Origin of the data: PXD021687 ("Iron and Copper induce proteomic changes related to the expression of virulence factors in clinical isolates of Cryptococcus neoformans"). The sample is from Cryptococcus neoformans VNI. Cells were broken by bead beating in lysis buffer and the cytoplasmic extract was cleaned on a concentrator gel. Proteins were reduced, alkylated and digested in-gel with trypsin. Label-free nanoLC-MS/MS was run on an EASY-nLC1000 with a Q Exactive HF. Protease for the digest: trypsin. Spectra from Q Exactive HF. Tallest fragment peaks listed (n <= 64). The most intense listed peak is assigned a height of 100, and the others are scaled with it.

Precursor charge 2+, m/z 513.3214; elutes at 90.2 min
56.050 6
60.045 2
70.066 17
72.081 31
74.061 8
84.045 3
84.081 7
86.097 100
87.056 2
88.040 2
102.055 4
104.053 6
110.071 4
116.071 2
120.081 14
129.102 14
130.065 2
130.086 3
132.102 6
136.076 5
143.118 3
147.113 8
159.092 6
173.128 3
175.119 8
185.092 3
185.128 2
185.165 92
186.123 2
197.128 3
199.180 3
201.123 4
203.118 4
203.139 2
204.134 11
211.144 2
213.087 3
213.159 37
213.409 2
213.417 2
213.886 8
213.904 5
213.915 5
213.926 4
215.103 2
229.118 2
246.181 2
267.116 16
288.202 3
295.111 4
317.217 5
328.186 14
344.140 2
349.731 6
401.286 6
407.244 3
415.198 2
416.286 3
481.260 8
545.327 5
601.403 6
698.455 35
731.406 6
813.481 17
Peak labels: 175.12 (y1 +R), 288.20 (y2 +I), 401.29 (y3 +L), 601.40 (y5 +SI), 698.46 (y6 +P), 349.73 (y6^2), 813.48 (y7 +D), 407.24 (y7^2), 213.16 (b2 +LV), 328.19 (b3 +D), 185.17 (a2), 173.13 (internal SI-CO), 185.09 (internal PS), 201.12 (internal SI), 213.09 (internal DP), 215.10 (internal VD), 60.05 (immonium S), 70.07 (immonium P), 72.08 (immonium V), 86.10 (immonium L/I), 88.04 (immonium D)
Best match: LVDPSILIR
Match confidence: confident, 99%
Next best: none in contention
Elemental formula: C47H84N12O13; Theoretical neutral mass: 1024.6281 Da; Matched intensity: 64%; Bonds covered: 6 of 8; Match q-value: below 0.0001; Protein: cysteine--tRNA ligase (CNAG_06713, J9VI65); Organism: Cryptococcus neoformans; Order not shown by the fragments: L1-V2, S5-I6